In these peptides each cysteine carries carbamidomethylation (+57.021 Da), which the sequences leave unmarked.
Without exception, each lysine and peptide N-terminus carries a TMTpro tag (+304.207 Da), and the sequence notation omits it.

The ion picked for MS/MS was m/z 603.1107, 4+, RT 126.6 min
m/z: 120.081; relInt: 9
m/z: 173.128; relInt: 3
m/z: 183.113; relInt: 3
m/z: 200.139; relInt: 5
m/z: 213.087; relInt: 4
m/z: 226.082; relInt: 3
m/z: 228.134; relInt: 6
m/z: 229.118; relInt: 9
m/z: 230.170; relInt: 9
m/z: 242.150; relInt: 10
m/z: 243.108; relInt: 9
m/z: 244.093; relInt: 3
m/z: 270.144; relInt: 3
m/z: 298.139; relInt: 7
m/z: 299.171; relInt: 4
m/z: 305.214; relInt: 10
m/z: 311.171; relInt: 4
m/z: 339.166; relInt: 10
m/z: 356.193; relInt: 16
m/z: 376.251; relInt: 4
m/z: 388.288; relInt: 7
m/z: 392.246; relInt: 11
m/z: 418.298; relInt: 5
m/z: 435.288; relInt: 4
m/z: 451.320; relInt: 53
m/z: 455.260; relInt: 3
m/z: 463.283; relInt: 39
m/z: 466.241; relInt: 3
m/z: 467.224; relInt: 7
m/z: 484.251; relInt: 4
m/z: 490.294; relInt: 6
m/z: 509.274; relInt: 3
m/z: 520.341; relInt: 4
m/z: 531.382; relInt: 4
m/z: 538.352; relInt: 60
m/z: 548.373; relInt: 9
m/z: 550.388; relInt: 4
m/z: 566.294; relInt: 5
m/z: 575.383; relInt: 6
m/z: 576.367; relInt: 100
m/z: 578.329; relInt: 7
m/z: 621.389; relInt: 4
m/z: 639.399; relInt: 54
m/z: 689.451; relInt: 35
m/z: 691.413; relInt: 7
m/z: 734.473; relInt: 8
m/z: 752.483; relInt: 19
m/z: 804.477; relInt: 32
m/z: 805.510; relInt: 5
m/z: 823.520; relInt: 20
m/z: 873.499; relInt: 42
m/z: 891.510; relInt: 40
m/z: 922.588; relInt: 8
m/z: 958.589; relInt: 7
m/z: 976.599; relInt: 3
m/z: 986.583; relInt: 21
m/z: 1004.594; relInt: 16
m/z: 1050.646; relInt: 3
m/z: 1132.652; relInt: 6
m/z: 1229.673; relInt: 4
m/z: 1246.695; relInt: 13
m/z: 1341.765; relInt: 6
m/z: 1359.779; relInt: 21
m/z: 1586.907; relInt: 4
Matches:
1. SALLDSIQNLQVALTSK | 99%
Theoretical neutral mass: 2408.4136 Da
Mass error: +0.1 ppm
Explained intensity: 84%
Bonds covered: 16 of 16
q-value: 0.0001
Neutral mass: 2408.414 Da
Order not fixed by the main ion series: none
Annotated peaks: 200.139 = NL-CO internal, 228.134 = NL internal, 229.118 = LD internal, 242.150 = IQ internal, 243.108 = QN internal, 299.171 = QVA internal, 305.214 = intact tag, 356.193 = IQN internal, 392.246 = b1, 435.288 = a2, 451.320 = y1, 455.260 = NLQV internal, 463.283 = b2, 484.251 = QNLQ internal, 520.341 = y2-H2O, 538.352 = y2, 548.373 = a3, 576.367 = b3, 621.389 = y3-H2O, 639.399 = y3, 689.451 = b4, 734.473 = y4-H2O, 752.483 = y4, 804.477 = b5, 805.510 = y5-H2O, 823.520 = y5, 873.499 = b6-H2O, 891.510 = b6, 922.588 = y6, 976.599 = a7, 986.583 = b7-H2O, 1004.594 = b7, 1050.646 = y7, 1132.652 = b8, 1229.673 = b9-NH3, 1246.695 = b9, 1341.765 = b10-H2O, 1359.779 = b10, 1586.907 = b12

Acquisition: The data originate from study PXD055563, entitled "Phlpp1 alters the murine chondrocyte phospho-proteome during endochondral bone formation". Species: Mus musculus. Recorded for this sample: material: chondrocytes; extract: total protein (unenriched); fraction: 04. Protein digestion was performed with trypsin. Data were collected on Orbitrap Fusion Lumos.